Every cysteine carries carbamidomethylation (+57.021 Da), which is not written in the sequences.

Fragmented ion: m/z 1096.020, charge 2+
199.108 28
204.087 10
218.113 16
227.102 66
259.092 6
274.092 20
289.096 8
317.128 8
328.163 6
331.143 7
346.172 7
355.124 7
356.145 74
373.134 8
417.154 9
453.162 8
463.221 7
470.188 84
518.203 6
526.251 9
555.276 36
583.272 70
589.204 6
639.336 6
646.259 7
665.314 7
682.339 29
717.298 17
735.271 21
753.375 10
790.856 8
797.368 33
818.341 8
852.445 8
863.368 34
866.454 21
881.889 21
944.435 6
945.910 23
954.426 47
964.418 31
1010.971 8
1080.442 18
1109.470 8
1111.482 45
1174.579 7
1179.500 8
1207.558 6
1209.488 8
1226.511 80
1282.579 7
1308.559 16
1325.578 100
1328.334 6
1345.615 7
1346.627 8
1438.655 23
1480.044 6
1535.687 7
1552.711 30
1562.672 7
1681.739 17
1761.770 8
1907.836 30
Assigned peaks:
mz,ion
218.113,y2 +AQ
346.172,y3 +Q
735.271,y7
863.368,y8 +K
964.418,y9 +T
1111.482,y10 +F
1226.511,y11 +D
1325.578,y12 +V
1438.655,y13 +I
1552.711,y14 +N
1681.739,y15 +E
1907.836,y17 +PE
954.426,y17++
1010.971,y18++ +I
639.336,b6
753.375,b7 +N
866.454,b8 +I
328.163,y3-H2O
1209.488,y11-NH3
1308.559,y12-NH3
1535.687,y14-NH3
945.910,y17-NH3++
199.108,PE-CO internal
227.102,PE internal
259.092,EE internal
289.096,CQ internal
355.124,EEN-H2O internal
356.145,PEE internal
373.134,EEN internal
417.154,GCQA internal
463.221,VDFT internal
470.188,PEEN internal
583.272,PEENI internal
682.339,PEENIV internal
Best candidate: LGIPEENIVDFTKGDGCQAQ (confidence 99%)
PTMs: only the fixed ones
Formula: C93H147N25O34S
Backbone bonds with an ion: 13 of 19
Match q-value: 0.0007
Stretches of unproven order: L1-G2, P4-E5, G14-C17, A19-Q20

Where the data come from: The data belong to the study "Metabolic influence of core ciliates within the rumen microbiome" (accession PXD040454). The sample was prepared from Capra hircus. Experimental condition: material: rumen fluid. The peptides come from proteins digested with trypsin. The measurements were made on Q Exactive HF.